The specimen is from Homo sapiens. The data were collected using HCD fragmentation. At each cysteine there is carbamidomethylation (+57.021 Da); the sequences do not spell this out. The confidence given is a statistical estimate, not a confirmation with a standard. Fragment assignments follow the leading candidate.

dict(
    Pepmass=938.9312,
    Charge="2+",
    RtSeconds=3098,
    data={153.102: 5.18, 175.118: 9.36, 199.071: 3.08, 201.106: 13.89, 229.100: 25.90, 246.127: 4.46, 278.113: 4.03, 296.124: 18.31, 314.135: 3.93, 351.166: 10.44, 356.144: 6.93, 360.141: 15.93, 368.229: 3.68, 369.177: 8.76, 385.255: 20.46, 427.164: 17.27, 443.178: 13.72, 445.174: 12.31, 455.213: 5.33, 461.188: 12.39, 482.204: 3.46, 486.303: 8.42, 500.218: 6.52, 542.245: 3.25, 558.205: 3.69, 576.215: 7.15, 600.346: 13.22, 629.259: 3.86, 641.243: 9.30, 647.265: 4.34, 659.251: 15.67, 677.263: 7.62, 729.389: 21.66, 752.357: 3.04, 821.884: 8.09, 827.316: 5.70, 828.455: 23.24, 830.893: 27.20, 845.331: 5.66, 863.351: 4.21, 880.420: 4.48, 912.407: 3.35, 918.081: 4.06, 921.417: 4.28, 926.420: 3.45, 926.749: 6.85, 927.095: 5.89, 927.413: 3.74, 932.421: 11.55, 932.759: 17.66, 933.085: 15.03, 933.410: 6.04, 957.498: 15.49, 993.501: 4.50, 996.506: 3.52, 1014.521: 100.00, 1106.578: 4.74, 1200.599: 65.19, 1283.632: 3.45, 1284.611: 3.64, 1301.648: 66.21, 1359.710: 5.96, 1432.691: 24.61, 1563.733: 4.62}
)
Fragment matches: 175.118 (y1), 199.071 (b2-H2O), 201.106 (int(PM-CO)), 229.100 (int(PM)), 296.124 (b3-H2O), 314.135 (b3), 360.141 (int(PMM)), 368.229 (y3-NH3), 385.255 (y3), 427.164 (b4-H2O), 445.174 (b4), 461.188 (int(PMMT)), 486.303 (y4), 558.205 (b5-H2O), 576.215 (b5), 600.346 (y5), 647.265 (int(PMMTW)), 659.251 (b6-H2O), 677.263 (b6), 729.389 (y6), 821.884 (y14-H2O(2+)), 828.455 (y7), 830.893 (y14(2+)), 845.331 (b7-H2O), 957.498 (y8), 996.506 (y9-H2O), 1014.521 (y9), 1200.599 (y10), 1283.632 (y11-H2O), 1284.611 (y11-NH3), 1301.648 (y11), 1432.691 (y12), 1563.733 (y13)
Peptide matches: {"ESPMMTWGEVENTPLR": 0.99}
Mods: none
Chemical formula: C80H125N21O27S2
Calculated monoisotopic mass: 1875.8495 Da
Precursor mass error: -0.9 ppm
From protein: Splicing factor ESS-2 homolog (ESS2, Q96DF8)
Position in protein: 312-327
Protein's organism: Homo sapiens
Measured neutral mass: 1875.848 Da
Residues whose order the peaks leave open: E1-S2, P14-L15